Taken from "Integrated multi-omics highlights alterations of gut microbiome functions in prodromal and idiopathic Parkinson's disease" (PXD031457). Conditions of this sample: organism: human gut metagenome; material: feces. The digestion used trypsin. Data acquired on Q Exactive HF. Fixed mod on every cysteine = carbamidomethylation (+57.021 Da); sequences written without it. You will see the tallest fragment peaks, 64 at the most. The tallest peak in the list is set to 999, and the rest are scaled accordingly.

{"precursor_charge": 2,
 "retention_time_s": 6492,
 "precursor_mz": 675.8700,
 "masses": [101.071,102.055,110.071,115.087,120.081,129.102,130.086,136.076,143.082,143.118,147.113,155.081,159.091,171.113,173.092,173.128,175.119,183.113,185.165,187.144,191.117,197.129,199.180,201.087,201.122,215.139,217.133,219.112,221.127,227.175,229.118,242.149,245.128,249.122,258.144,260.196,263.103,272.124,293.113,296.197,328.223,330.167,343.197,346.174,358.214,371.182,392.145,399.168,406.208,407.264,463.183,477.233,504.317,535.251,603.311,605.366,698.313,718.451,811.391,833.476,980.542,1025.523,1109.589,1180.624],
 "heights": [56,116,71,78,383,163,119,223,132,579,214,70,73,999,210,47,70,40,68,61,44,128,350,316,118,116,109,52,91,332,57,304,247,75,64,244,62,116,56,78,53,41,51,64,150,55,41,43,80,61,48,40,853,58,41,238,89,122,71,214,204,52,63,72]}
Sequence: VAAEFDITPFLK [almost certain]
Bonds covered: 10 of 11
What each peak is: Imm-E (102.055), int AA-28 (115.087), Imm-F (120.081), y1-18 (129.102), y1-17 (130.086), int AA (143.082), a2 (143.118), y1 (147.113), b2 (171.113), int AE-28 (173.092), int IT-28 (187.144), int IT-18 (197.129), int AE (201.087), int DI-28 (201.122), int IT (215.139), int PF-28 (217.133), int DI (229.118), b3 (242.149), int PF (245.128), y2 (260.196), int FD (263.103), int AAE (272.124), int DIT (330.167), int TPF (346.174), int PFL (358.214), int EFD (392.145), y3 (407.264), int AEFD (463.183), int FDIT (477.233), y4 (504.317), y5 (605.366), y6 (718.451), y7 (833.476), y8 (980.542), y9 (1109.589), y10 (1180.624)